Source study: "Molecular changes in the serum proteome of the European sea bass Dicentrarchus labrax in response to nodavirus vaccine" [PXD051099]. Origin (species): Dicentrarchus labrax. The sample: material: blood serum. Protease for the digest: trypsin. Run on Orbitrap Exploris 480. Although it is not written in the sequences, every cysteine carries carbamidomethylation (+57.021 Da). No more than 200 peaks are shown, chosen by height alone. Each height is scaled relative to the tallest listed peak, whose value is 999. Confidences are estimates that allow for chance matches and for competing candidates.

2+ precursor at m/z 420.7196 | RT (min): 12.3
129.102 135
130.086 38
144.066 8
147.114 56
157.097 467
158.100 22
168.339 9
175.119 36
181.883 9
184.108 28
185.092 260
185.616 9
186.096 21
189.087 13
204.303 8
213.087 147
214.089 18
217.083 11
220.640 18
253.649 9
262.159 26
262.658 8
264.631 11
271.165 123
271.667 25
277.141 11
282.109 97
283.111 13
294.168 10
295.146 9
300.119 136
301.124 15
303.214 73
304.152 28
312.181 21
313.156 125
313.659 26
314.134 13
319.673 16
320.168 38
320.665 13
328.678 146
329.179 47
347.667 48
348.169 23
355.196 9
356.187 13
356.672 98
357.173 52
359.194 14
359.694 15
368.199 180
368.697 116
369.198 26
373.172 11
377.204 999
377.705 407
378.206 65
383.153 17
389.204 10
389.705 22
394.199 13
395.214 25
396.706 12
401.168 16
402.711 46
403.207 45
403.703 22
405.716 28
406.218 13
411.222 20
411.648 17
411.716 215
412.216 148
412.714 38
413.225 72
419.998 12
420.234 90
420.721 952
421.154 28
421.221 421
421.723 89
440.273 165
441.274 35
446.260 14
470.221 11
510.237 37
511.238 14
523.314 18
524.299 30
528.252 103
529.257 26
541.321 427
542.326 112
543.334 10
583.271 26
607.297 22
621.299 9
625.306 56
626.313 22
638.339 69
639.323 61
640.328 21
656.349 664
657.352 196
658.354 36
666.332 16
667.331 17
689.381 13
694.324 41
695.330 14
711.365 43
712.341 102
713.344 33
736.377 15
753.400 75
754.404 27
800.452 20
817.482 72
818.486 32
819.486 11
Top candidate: SPDTHRK
Confidence: near certain
Modified residues: none; Molecular formula: C34H57N13O12; Precursor error: -0.4 ppm; Bond coverage: 6 of 6; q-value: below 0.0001; From protein: MACPF domain-containing protein (A0A8C4EN75); Species: Dicentrarchus labrax; Measured neutral mass: 839.425 Da
Assigned peaks: 129.102: y1-H2O, 130.086: y1-NH3, 147.114: y1, 157.097: a2, 158.100: a2 isotope, 185.092: b2, 186.096: b2 isotope, 189.087: internal-DT-CO, 213.087: internal-PD, 214.089: internal-PD isotope, 217.083: internal-DT, 262.159: y4-H2O(2+), 262.658: y4-H2O(2+) isotope, 271.165: y4(2+), 271.667: y4(2+) isotope, 282.109: b3-H2O, 283.111: b3-H2O isotope, 294.168: internal-HR, 300.119: b3, 301.124: b3 isotope, 303.214: y2, 314.134: internal-PDT, 319.673: y5-H2O(2+), 320.168: y5-NH3(2+), 328.678: y5(2+), 329.179: y5(2+) isotope, 347.667: b6(2+), 348.169: b6(2+) isotope, 368.199: y6-H2O(2+), 368.697: y6-H2O(2+) isotope, 369.198: y6-H2O(2+) 2nd isotope, 373.172: a4, 377.204: y6(2+), 377.705: y6(2+) isotope, 378.206: y6(2+) 2nd isotope, 383.153: b4-H2O, 395.214: internal-THR, 401.168: b4, 411.716: p-H2O(2+), 412.216: p-H2O(2+) isotope, 412.714: p-H2O(2+) 2nd isotope, 420.721: p(2+), 421.221: p(2+) isotope, 421.723: p(2+) 2nd isotope, 440.273: y3, 441.274: y3 isotope, 523.314: y4-H2O, 524.299: y4-NH3, 541.321: y4, 542.326: y4 isotope, 543.334: y4 2nd isotope, 607.297: internal-PDTHR, 638.339: y5-H2O, 639.323: y5-NH3, 640.328: y5-NH3 isotope, 656.349: y5, 657.352: y5 isotope, 658.354: y5 2nd isotope, 666.332: a6, 694.324: b6, 695.330: b6 isotope, 736.377: y6-NH3, 753.400: y6, 754.404: y6 isotope